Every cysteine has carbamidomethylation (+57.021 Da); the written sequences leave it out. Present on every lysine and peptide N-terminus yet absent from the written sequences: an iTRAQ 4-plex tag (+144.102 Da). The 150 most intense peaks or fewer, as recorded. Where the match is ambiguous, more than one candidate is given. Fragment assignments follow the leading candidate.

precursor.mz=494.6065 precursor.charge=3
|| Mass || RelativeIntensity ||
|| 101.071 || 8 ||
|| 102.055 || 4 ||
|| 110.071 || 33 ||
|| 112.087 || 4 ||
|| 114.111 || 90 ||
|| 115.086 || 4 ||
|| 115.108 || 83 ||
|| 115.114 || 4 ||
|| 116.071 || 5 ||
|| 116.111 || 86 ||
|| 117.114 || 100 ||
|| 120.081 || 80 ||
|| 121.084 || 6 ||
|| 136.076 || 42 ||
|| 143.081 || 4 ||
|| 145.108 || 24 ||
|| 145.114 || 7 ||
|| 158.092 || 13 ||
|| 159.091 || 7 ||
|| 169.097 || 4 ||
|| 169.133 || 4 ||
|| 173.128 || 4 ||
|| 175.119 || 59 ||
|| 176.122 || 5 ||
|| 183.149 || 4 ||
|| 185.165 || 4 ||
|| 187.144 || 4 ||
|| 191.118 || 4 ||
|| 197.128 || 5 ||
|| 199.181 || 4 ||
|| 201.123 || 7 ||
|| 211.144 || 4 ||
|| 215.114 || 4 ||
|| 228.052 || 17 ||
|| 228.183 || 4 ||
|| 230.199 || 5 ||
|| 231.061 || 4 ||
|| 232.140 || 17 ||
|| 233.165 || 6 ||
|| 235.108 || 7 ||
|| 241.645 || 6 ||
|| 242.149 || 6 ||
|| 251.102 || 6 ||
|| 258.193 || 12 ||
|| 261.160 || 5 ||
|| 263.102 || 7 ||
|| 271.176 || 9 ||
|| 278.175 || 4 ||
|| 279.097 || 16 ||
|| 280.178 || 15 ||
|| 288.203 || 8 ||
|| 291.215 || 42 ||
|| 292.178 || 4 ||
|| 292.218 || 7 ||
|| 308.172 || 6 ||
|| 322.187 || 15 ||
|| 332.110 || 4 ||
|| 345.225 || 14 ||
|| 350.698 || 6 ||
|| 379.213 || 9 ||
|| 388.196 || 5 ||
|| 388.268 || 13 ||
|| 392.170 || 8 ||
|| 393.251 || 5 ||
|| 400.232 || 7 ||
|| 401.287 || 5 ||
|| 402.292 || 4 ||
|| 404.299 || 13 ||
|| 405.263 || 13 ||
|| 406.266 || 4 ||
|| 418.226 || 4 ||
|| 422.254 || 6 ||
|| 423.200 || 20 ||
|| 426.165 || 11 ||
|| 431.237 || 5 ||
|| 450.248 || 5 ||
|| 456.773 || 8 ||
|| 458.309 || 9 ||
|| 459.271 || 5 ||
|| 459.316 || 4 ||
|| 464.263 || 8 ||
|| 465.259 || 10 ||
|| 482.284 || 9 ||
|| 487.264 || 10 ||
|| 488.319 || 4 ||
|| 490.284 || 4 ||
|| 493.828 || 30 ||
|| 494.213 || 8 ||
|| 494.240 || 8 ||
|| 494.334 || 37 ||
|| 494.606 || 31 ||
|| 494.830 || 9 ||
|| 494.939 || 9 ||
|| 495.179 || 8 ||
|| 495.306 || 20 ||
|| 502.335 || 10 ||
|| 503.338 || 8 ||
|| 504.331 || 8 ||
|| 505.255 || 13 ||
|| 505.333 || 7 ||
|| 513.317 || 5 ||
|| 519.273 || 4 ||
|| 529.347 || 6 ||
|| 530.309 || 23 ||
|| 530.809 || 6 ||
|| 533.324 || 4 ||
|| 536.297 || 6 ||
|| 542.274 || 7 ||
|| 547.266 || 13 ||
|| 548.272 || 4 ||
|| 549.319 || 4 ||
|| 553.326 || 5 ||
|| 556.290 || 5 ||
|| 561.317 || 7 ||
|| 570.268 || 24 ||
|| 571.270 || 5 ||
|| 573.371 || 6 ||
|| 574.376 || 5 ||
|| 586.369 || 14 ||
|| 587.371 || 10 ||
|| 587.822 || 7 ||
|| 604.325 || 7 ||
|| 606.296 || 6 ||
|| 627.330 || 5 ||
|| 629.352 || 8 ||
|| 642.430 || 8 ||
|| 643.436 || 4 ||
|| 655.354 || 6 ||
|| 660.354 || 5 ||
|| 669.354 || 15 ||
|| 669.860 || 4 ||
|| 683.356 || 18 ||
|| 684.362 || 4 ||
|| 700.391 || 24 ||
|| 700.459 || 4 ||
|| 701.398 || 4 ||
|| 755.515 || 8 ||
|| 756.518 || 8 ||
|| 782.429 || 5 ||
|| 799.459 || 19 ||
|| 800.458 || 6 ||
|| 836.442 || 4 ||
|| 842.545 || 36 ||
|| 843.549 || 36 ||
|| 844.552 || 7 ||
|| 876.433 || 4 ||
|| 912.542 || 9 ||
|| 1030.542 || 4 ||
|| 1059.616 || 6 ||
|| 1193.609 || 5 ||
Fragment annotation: 110.071 is immonium H | 112.087 is immonium R-NH3 | 114.111 is tag reporter | 115.108 is tag reporter | 115.114 is tag reporter | 116.111 is tag reporter | 117.114 is tag reporter | 120.081 is immonium F | 121.084 is immonium F M+1 | 136.076 is immonium Y | 145.108 is tag ion | 158.092 is y1-NH3 | 175.119 is y1 | 176.122 is y1 M+1 | 280.178 is a1 | 308.172 is b1 | 400.232 is y6²⁺ | 423.200 is b2 | 456.773 is y7²⁺ | 494.606 is prec³⁺ | 494.939 is prec³⁺ M+1 | 530.309 is y8²⁺ | 530.809 is y8²⁺ M+1 | 542.274 is a3 | 570.268 is b3 | 571.270 is b3 M+1 | 587.822 is y9²⁺ | 655.354 is a4 | 683.356 is b4 | 684.362 is b4 M+1 | 782.429 is y6-NH3 | 799.459 is y6 | 800.458 is y6 M+1 | 912.542 is y7 | 1059.616 is y8
Ranked matches:
  YDFLH(ox)KAGAR	long shot

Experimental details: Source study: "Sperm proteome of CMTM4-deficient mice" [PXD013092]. Sample source (organism): Mus musculus. Experimental condition: material: sperm; itraq mix: Cmtm4 knockout and wild type. Digestion was done with trypsin. For these measurements the instrument was Q Exactive.